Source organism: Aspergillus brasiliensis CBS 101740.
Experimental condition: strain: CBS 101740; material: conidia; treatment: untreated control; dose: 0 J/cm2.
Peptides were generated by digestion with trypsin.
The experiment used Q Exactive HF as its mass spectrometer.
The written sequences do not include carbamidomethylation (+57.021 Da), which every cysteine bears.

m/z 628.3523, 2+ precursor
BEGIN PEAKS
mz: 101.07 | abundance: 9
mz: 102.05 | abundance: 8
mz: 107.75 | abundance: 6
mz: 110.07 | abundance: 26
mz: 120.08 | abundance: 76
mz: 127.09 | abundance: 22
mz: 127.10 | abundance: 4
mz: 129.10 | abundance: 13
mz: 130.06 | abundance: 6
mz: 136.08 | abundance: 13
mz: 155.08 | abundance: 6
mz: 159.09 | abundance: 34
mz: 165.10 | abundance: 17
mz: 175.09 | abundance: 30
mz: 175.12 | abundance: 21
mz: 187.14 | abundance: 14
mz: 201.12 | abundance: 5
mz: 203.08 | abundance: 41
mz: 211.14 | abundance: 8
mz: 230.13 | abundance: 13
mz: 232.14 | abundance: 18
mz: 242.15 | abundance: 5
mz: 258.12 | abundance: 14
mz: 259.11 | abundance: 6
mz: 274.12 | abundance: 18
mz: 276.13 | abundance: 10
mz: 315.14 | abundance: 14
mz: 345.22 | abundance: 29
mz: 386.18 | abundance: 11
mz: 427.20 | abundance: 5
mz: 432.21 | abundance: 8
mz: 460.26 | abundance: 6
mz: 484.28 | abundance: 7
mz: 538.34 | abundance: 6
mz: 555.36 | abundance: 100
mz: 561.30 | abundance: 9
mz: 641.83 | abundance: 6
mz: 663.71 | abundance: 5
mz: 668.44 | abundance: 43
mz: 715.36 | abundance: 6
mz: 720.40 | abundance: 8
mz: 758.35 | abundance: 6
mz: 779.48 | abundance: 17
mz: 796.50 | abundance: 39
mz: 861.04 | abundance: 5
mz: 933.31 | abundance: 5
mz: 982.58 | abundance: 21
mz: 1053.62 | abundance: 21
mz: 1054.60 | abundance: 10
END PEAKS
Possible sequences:
* AMAWQIPLIGR - near certain
PTMs: none
Formula: C58H94N16O13S
Calculated monoisotopic mass: 1254.6907 Da
Protein: Fatty acid synthase subunit beta (ASPBRDRAFT_194025, A0A1L9UV02)
Position in protein: 669-679
Order not shown by the fragments: A1-M2, P7-L8
Explained peaks:
ion	m/z
immonium Q	101.07
immonium W	159.09
a2	175.09
y1	175.12
b2	203.08
internal IP	211.14
internal AW-CO	230.13
y2	232.14
internal QI	242.15
internal AW	258.12
b3	274.12
internal WQ	315.14
y3	345.22
internal AWQ	386.18
y5-NH3	538.34
y5	555.36
y6	668.44
y7-NH3	779.48
y7	796.50
y8	982.58
y9	1053.62